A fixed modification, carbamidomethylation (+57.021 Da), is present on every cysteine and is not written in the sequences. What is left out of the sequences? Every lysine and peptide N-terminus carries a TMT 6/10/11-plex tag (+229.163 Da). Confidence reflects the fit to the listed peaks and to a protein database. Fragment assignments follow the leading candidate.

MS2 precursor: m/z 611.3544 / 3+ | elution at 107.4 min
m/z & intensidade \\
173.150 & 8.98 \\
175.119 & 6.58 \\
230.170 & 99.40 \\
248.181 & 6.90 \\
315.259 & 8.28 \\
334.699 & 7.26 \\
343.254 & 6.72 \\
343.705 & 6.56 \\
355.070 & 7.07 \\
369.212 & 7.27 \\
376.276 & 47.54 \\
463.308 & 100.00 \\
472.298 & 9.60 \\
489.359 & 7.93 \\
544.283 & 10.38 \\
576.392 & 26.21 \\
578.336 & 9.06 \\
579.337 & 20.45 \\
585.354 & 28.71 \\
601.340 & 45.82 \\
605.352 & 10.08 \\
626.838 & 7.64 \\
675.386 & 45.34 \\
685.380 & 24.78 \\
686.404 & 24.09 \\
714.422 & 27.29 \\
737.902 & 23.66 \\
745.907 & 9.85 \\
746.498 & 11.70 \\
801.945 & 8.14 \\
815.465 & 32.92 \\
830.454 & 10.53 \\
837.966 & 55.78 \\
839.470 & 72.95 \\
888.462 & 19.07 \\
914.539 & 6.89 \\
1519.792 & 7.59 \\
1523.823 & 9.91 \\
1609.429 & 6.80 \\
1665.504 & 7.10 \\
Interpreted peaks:
| m/z | ion |
|---|---|
| 463.308 | y2 |
| 230.170 | cleaved tag |
| 376.276 | y1 |
| 601.340 | b3 |
| 675.386 | y4 |
| 815.465 | b5 |
| 714.422 | b4 |
| 685.380 | b10^2+ |
| 579.337 | b8^2+ |
| 605.352 | prec-H2O^3+ |
| 472.298 | b2 |
| 578.336 | y3 |
| 315.259 | a1 |
| 914.539 | b6 |
| 343.254 | b1 |
Matches:
- LEEITVSRPDSK	0.99
PTMs: only the fixed ones | Elemental formula: C74[13C]8H140N18[15N]2O26 | Monoisotopic mass: 1831.0457 Da | Precursor mass error: -2.3 ppm | Matched intensity: 55% | Cleavages seen: 10 of 11 | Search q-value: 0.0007 | Protein: Microtubule-actin cross-linking factor 1, isoforms 1/2/3/4/5 (MACF1, Q9UPN3) | Location: 3191-3202 | Taxon: Homo sapiens | Observed mass: 1831.041 Da | Residues the ladder does not order: S7-R8

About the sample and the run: Species sampled: Homo sapiens. The sample: material: lung tissue; clinical group: never-smoker lung adenocarcinoma without EGFR or ALK alteration; extract: tryptic peptides, high-pH reversed-phase fraction, global proteome; fraction: 12. For digestion, trypsin was used. Fragment spectra were generated by HCD and measured on Q Exactive.